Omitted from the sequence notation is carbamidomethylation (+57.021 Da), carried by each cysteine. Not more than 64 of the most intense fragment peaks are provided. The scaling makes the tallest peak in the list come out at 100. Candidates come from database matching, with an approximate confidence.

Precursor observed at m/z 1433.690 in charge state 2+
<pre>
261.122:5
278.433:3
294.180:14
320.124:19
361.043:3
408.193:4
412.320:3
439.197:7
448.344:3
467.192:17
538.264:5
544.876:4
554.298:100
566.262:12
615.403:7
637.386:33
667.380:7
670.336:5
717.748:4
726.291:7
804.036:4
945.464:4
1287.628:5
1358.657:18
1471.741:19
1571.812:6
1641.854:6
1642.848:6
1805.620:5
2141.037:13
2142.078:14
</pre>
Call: N(deam)GFFVCPSDSLAVIADNIDYIPYFK
Reliability: firm
PTMs: deamidation on N1 | Molecular formula: C134H192N28O40S | Monoisotopic mass: 2865.3571 Da | Neutral mass: 2865.365 Da | Order taken from the database: N1-F3, P7-L11, A12-V13, D16-I18, D19-Y20, P22-Y23, F24-K25
Fragment assignments:
<pre>
261.122:5 int(PY)
278.433:3 ?
294.180:14 y2
320.124:19 b3
361.043:3 ?
408.193:4 int(PYF)
412.320:3 ?
439.197:7 a4
448.344:3 ?
467.192:17 b4
538.264:5 a5
544.876:4 ?
554.298:100 y4
566.262:12 b5
615.403:7 ?
637.386:33 ?
667.380:7 y5
670.336:5 ?
717.748:4 ?
726.291:7 b6
804.036:4 ?
945.464:4 y7
1287.628:5 y10
1358.657:18 y11
1471.741:19 y12
1571.812:6 ?
1641.854:6 y14
1642.848:6 y14 13C
1805.620:5 ?
2141.037:13 ?
2142.078:14 ?
</pre>

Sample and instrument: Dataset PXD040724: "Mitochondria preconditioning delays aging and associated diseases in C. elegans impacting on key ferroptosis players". Biological source: Caenorhabditis elegans. Protease for the digest: trypsin. Tandem mass spectra were obtained on Q Exactive.